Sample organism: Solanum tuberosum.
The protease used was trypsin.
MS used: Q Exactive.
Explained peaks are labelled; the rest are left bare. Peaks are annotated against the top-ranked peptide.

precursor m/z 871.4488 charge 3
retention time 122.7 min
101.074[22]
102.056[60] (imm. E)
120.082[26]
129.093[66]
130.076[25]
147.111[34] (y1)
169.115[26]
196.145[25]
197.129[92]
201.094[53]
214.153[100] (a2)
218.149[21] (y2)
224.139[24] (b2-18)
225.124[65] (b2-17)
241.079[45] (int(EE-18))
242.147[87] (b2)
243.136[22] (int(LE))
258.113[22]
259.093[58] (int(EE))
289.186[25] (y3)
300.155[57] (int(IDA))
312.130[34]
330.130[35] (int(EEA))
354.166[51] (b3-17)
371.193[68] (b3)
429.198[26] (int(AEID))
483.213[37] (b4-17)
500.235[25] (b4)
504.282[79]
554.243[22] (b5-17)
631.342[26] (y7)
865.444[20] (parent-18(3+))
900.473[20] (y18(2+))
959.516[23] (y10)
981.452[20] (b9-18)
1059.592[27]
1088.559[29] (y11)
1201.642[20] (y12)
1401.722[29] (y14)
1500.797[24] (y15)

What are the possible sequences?
QLEEAEIDAIVAEIEAEKAAAEAAK (near certain)

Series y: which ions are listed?
y1, y2, y3, y7, y10, y11, y12, y14, y15 and y18.

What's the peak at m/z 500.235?
That peak, m/z 500.235, is b4: the first 4 residues (QLEE), charge 1+.

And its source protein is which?
Proteasome subunit alpha type (KY290_038053, A0ABQ7TXW7), residues 218 to 242 (shared; other genes: 2).

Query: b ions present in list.
b2, b3 and b4.